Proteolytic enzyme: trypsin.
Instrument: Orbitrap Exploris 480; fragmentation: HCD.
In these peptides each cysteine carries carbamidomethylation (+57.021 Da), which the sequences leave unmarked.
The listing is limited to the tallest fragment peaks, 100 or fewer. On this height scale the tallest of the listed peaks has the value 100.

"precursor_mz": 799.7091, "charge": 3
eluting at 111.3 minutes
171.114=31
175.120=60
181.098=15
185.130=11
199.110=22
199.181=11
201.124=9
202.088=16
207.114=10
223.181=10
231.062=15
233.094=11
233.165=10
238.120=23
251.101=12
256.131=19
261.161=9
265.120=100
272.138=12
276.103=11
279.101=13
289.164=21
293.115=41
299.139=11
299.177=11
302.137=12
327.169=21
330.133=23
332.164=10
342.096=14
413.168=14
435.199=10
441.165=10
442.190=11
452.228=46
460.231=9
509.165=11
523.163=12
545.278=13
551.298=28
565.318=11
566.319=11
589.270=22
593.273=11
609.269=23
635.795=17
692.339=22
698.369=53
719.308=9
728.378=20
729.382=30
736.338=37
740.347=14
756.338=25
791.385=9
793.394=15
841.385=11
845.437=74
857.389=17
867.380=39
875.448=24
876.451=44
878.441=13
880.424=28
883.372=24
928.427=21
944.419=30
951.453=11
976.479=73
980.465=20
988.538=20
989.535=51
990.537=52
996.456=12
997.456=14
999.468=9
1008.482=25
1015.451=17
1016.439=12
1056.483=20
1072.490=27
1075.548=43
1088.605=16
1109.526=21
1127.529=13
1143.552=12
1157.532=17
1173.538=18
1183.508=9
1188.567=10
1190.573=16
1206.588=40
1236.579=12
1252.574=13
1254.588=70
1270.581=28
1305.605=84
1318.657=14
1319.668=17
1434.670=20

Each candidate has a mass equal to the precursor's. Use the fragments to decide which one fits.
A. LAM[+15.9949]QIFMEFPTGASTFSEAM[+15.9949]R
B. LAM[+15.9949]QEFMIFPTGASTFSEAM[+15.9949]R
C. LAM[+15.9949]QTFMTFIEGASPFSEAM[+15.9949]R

Result: B, LAM[+15.9949]QEFMIFPTGASTFSEAM[+15.9949]R. The b and y ion matches total 15 for A, 18 for B and 6 for C.

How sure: 99%
Labelled peaks:
- 175.120: y1
- 185.130: b2
- 238.120: internal-PTG-H2O
- 256.131: internal-PTG
- 327.169: internal-PTGA
- 332.164: b3
- 460.231: b4
- 589.270: b5
- 609.269: y5
- 635.795: y12 2+
- 692.339: y6-CH4SO
- 719.308: b6-NH3
- 736.338: b6
- 756.338: y6
- 793.394: y7-CH4SO
- 857.389: y7
- 867.380: b7
- 880.424: y8-CH4SO
- 944.419: y8
- 980.465: b8
- 997.456: y9-H2O
- 1008.482: y10-CH4SO
- 1015.451: y9
- 1072.490: y10
- 1109.526: b9-H2O
- 1127.529: b9
- 1173.538: y11
- 1206.588: b10-H2O
- 1252.574: y12-H2O
- 1270.581: y12
- 1318.657: b12-CH4SO
- 1319.668: b12-CH4SO 13C